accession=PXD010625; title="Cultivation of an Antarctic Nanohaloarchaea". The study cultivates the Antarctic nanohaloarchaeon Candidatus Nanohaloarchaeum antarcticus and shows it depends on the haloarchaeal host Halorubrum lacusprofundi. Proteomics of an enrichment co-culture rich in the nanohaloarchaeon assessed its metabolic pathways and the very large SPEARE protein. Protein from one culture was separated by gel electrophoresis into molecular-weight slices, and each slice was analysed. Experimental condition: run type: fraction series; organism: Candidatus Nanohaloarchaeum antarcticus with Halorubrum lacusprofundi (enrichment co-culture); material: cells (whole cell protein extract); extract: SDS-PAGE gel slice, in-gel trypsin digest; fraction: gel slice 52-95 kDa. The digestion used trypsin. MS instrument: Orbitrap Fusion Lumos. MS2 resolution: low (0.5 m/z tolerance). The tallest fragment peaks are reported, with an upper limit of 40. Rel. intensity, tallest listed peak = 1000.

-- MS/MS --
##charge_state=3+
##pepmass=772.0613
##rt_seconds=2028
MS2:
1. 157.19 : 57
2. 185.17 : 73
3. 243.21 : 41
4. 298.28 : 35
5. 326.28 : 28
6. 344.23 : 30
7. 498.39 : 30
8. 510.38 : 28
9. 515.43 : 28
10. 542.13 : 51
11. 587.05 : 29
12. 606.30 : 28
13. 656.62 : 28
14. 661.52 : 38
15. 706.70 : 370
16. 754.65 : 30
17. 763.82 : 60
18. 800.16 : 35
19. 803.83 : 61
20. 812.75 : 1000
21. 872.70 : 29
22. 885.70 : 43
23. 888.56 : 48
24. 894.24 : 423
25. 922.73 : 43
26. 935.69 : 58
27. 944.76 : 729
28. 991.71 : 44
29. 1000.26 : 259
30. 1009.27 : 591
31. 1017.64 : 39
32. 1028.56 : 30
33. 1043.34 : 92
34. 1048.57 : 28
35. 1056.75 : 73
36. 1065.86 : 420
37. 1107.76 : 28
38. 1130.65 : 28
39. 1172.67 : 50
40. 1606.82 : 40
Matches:
1. ALLETYPDTYEIQVYPSRR 90%
Mods: none
Molecular formula: C105H160N26O33
Theoretical neutral mass: 2313.1641 Da
Precursor error: -0.9 ppm
Explained intensity: 83%
Observed mass: 2313.162 Da
Residues the ladder does not order: A1-L2, T9-Y15, P16-R19
Fragment assignments: 812.75: y13 2+, 944.76: y15 2+, 1009.27: y16 2+, 894.24: y14 2+, 1065.86: y17 2+, 706.70: y11 2+, 1000.26: y16-H2O 2+, 1056.75: y17-H2O 2+, 185.17: b2, 763.82: y12 2+, 935.69: y15-H2O 2+, 542.13: y13 3+, 888.56: y7-NH3, 1606.82: y13-NH3, 298.28: b3, 498.39: y4-NH3, 515.43: y4, 1130.65: y9-NH3